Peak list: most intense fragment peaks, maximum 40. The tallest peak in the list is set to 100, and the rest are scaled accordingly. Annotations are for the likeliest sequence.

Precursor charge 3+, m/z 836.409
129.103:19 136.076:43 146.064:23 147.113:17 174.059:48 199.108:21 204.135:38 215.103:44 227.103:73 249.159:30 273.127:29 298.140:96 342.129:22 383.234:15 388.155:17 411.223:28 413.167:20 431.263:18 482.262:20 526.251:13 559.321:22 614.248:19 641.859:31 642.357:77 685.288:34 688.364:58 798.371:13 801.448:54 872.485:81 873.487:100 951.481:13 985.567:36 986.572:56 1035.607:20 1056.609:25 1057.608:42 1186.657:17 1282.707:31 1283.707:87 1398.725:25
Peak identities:
129.103,y1-H2O
136.076,immonium Y
147.113,y1
249.159,a2
1035.607,y8
Likeliest peptide: YLC[Carbamidomethyl]DAYQC[Carbamidomethyl]ADVIWQYGLLKK
Estimated confidence: 60%
Precursor neutral mass: 2506.205 Da

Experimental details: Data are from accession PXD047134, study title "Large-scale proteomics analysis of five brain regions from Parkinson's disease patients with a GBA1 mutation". This one is from Homo sapiens. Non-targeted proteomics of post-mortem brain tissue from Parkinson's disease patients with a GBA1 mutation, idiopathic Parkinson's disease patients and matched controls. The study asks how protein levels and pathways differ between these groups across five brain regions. Sample conditions: material: brain tissue; clinical group: idiopathic Parkinson's disease. Proteins were subjected to digestion with trypsin. The mass spectrometer used was Q Exactive HF, with HCD as the fragmentation method.